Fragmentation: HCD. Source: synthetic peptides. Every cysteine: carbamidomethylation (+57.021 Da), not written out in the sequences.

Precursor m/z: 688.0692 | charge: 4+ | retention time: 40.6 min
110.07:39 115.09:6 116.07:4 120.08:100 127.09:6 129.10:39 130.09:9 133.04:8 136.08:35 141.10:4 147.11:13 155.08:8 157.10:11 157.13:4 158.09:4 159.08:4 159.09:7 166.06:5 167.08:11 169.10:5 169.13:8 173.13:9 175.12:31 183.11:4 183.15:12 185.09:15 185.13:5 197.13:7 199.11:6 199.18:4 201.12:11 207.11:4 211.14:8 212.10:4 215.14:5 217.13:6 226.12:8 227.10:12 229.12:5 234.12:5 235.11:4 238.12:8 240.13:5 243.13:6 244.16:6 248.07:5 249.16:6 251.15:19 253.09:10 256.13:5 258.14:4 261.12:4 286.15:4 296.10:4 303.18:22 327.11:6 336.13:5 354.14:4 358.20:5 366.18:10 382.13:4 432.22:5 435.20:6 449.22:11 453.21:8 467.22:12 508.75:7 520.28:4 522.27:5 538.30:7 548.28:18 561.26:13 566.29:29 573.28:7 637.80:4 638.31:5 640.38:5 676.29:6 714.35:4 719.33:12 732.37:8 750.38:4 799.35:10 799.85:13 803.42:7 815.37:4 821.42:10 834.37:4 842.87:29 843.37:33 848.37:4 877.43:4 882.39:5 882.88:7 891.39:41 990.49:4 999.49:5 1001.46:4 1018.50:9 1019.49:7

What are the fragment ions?
* 175.12 = y1
* 303.18 = y2
* 432.22 = y3
* 561.26 = y4
* 676.29 = y5
* 573.28 = y9(2+)
* 637.80 = y10(2+)
* 719.33 = y11(2+)
* 799.35 = y12(2+)
* 842.87 = y13(2+)
* 891.39 = y14(2+)
* 251.15 = b2
* 366.18 = b3
* 467.22 = b4
* 566.29 = b5
* 750.38 = b7
* 821.42 = b8
* 158.09 = y1-17
* 999.49 = y8-17
* 882.39 = y14-18(2+)
* 882.88 = y14-17(2+)
* 449.22 = b4-18
* 548.28 = b5-18
* 732.37 = b7-18
* 538.30 = a5
* 157.10 = int PS-28
* 157.13 = int AL-28
* 159.08 = int SA
* 167.08 = int PS-18
* 169.13 = int VP-28
* 173.13 = int TV-28
* 183.11 = int TV-18
* 185.09 = int PS
* 185.13 = int AL
* 197.13 = int VP
* 201.12 = int TV
* 238.12 = int PSA-18
* 248.07 = int SC
* 253.09 = int HD
* 256.13 = int PSA
* 336.13 = int HDT-18
* 354.14 = int HDT
* 453.21 = int HDTV
* 110.07 = H immonium
* 120.08 = F immonium
* 133.04 = C(cam) immonium
* 136.08 = Y immonium
* 638.31 = y10(2+) isotope
* 799.85 = y12(2+) isotope
* 843.37 = y13(2+) isotope

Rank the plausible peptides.
1. IHDTVPSAFPSCYEEALRDEEQR - 99%

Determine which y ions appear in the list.
y1, y2, y3, y4, y5, y9, y10, y11, y12, y13 and y14.